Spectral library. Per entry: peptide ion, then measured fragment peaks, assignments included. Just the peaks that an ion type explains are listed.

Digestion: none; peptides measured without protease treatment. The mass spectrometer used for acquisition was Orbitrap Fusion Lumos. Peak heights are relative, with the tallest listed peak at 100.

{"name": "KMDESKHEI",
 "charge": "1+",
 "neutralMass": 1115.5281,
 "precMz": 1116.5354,
 "peaks": [[110.071,7,"imm(H)"],[216.133,10,"internal SK"],[261.142,4,"y2"],[267.107,25,"internal HE"],[375.168,10,"b3"],[376.118,5,"internal MDE"],[398.201,47,"y3"],[482.234,8,"internal ESKH"],[486.200,9,"b4-H2O"],[504.210,15,"b4"],[526.296,10,"y4"],[573.233,12,"b5-H2O"],[591.242,11,"b5"],[613.329,11,"y5"],[701.325,12,"b6-H2O"],[719.338,82,"b6"],[838.386,100,"b7-H2O"],[856.397,33,"b7"],[967.428,11,"b8-H2O"],[985.434,61,"b8"],[1098.516,28,"prec-H2O"]]}
ID confidence: 0.99